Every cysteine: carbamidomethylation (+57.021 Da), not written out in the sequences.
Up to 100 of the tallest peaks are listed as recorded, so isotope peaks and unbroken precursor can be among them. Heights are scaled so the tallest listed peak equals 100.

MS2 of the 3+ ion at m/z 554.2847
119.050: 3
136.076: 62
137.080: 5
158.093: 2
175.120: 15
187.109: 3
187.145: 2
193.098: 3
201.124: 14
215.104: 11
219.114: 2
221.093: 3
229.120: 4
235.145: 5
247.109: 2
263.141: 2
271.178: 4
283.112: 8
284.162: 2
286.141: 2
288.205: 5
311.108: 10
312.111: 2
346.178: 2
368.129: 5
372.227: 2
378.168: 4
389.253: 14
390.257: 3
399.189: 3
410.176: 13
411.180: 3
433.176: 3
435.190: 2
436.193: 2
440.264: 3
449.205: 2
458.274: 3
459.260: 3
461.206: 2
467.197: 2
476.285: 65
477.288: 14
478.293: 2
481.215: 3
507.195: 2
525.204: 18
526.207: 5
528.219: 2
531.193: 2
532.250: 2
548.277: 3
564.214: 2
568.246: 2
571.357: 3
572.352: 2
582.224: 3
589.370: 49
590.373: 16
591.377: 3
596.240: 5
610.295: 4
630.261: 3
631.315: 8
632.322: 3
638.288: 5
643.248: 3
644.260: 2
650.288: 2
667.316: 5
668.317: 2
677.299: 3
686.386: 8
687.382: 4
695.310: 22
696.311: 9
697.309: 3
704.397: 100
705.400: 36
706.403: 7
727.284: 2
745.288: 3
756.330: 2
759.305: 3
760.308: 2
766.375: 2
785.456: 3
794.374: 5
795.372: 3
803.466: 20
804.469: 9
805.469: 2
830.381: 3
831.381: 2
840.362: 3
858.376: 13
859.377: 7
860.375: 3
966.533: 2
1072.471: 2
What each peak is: 175.120 (y(1)+ +R), 288.205 (y(2)+ +I), 389.253 (y(3)+ +T), 476.285 (y(4)+ +S), 589.370 (y(5)+ +L), 704.397 (y(6)+ +D), 803.466 (y(7)+ +V), 966.533 (y(8)+ +Y), 311.108 (b(2)+ +M(+15.99)Y), 410.176 (b(3)+ +V), 525.204 (b(4)+ +D), 638.288 (b(5)+ +I), 695.310 (b(6)+ +G), 858.376 (b(7)+ +Y), 1072.471 (b(9)+ +VD), 158.093 (y(1)-NH3+), 271.178 (y(2)-NH3+), 372.227 (y(3)-NH3+), 458.274 (y(4)-H2O+), 459.260 (y(4)-NH3+), 571.357 (y(5)-H2O+), 686.386 (y(6)-H2O+), 785.456 (y(7)-H2O+), 247.109 (b(2)-CH4SO+), 346.178 (b(3)-CH4SO+), 461.206 (b(4)-CH4SO+), 507.195 (b(4)-H2O+), 631.315 (b(6)-CH4SO+), 677.299 (b(6)-H2O+), 794.374 (b(7)-CH4SO+), 840.362 (b(7)-H2O+), 283.112 (a(2)+), 610.295 (a(5)+), 667.316 (a(6)+), 830.381 (a(7)+), 548.277 (parent-H2O+++), 187.109 (internal VD-CO), 193.098 (internal GY-CO), 201.124 (internal LS), 215.104 (internal VD), 221.093 (internal GY), 229.120 (internal DI), 235.145 (internal YV-CO), 263.141 (internal YV), 286.141 (internal DIG), 378.168 (internal YVD), 435.190 (internal GYVD), 449.205 (internal DIGY), 136.076 (imm(Y)), 137.080 (imm(Y) iso1), 312.111 (b(2)+ iso1), 390.257 (y(3)+ iso1), 411.180 (b(3)+ iso1), 477.288 (y(4)+ iso1), 478.293 (y(4)+ iso2), 526.207 (b(4)+ iso1), 590.373 (y(5)+ iso1), 591.377 (y(5)+ iso2), 632.322 (b(6)-CH4SO+ iso1), 668.317 (a(6)+ iso1), 696.311 (b(6)+ iso1), 697.309 (b(6)+ iso2), 705.400 (y(6)+ iso1), 706.403 (y(6)+ iso2), 795.372 (b(7)-CH4SO+ iso1), 804.469 (y(7)+ iso1), 805.469 (y(7)+ iso2), 831.381 (a(7)+ iso1), 859.377 (b(7)+ iso1), 860.375 (b(7)+ iso2)
Call: M(+15.99)YVDIGYVDLSTIR - confident, 99%
Modified residues: oxidation on M1; Chemical formula: C74H117N17O24S; Calculated monoisotopic mass: 1659.8178 Da; Intensity explained: 90%; Bond coverage: 12 of 13

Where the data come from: In terms of species, the sample is from Homo sapiens. Digest: trypsin. Fragmentation by HCD.